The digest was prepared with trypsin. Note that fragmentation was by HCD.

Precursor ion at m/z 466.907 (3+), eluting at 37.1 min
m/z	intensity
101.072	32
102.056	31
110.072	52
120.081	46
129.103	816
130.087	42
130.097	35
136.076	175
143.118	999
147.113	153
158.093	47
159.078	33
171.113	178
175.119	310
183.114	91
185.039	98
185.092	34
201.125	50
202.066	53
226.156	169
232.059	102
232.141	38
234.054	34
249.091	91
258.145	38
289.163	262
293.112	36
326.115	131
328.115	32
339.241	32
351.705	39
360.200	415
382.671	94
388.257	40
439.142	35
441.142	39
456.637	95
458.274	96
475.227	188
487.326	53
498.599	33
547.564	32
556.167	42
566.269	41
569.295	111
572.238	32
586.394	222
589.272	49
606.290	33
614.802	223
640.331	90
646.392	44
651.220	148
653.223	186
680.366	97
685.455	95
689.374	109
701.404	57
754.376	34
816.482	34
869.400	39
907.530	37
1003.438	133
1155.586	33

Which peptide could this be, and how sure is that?
GIPKLDDANDAGGR [almost certain]

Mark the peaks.
a2 (143.118), y1-NH3 (158.093), b2 (171.113), y1 (175.119), int PK (226.156), y2 (232.141), y3 (289.163), int IPK (339.241), y4 (360.200), y5 (475.227), y11²⁺ (566.269), int PKLDD (569.295), y6-NH3 (572.238), y6 (589.272), y12-NH3²⁺ (606.290), y12²⁺ (614.802), int PKLDDA (640.331), y10 (1003.438)